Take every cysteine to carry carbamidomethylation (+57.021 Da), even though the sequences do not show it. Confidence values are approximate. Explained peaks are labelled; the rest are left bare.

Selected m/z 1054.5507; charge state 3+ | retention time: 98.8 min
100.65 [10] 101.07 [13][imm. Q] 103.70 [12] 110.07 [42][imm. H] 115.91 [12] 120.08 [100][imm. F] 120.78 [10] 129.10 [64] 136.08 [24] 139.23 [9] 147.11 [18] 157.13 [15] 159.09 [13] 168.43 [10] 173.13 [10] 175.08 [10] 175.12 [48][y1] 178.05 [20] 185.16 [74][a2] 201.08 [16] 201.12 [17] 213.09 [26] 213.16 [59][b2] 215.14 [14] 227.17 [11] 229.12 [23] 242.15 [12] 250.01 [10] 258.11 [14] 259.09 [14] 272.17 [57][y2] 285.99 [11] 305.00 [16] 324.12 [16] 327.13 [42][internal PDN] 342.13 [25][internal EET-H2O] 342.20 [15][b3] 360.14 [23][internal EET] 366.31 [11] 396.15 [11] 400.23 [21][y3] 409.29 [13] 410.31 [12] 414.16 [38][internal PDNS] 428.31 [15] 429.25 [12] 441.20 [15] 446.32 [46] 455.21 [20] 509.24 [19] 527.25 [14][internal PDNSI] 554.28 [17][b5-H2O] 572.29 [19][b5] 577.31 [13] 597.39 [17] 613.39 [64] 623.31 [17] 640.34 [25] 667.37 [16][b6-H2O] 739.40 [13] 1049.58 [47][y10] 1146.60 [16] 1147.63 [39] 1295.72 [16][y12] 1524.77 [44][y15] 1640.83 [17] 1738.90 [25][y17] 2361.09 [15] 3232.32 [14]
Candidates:
1. LVEETLPDNSILVVDGGDFVGTAAHLVQPR (prob. 90%)
Modifications: none
Theoretical neutral mass: 3160.6404 Da
Mass error: -3.2 ppm
Explained intensity: 47%
Bond coverage: 10 of 29
Source protein: 2-hydroxyacyl-CoA lyase 2 (ILVBL, A1L0T0)

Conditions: Sample species: Homo sapiens. Sample conditions: material: colon tissue; method: LC-MS/MS, Q Exactive HF. Spectra were acquired by HCD fragmentation.